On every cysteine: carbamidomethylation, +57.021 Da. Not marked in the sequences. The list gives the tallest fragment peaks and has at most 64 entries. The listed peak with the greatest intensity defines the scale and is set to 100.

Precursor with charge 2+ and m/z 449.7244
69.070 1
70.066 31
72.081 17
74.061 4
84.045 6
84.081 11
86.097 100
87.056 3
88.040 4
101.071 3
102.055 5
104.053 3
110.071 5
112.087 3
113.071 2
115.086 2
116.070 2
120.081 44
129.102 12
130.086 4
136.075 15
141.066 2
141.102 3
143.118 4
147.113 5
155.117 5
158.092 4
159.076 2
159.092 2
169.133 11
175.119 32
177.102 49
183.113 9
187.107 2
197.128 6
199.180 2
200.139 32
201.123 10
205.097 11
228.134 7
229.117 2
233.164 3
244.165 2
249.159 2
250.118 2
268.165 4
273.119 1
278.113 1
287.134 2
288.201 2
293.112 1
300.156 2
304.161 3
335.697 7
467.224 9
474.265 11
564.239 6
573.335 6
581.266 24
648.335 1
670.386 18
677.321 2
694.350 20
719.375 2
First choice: GFLNYER
Chance of being right: 99%
Chemical formula: C41H59N11O12
Monoisotopic mass: 897.4345 Da
Matched intensity: 63%
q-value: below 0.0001
Protein match: Synthase of glutamate synthase (GltD, B7FZB0)
Protein's organism: Phaeodactylum tricornutum
Precursor neutral mass: 897.434 Da
Fragment matches:
m/z 84.045: imm E-H2O
m/z 86.097: imm L/I
m/z 87.056: imm N
m/z 102.055: imm E
m/z 112.087: imm R-NH3
m/z 120.081: imm F
m/z 136.075: imm Y
m/z 158.092: y_1-NH3
m/z 175.119: y_1
m/z 177.102: a_2
m/z 200.139: internal LN-CO
m/z 205.097: b_2
m/z 228.134: internal LN
m/z 250.118: internal NY-CO
m/z 278.113: internal NY
m/z 287.134: y_2-NH3
m/z 293.112: internal YE
m/z 304.161: y_2
m/z 467.224: y_3
m/z 564.239: y_4-NH3
m/z 581.266: y_4
m/z 677.321: y_5-NH3
m/z 694.350: y_5

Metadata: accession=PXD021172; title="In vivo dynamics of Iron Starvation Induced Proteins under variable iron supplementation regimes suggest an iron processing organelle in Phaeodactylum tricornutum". Organism(s): Phaeodactylum tricornutum. Conditions of this sample: material: cells. Digestion protease: trypsin. For these measurements the instrument was Q Exactive Plus.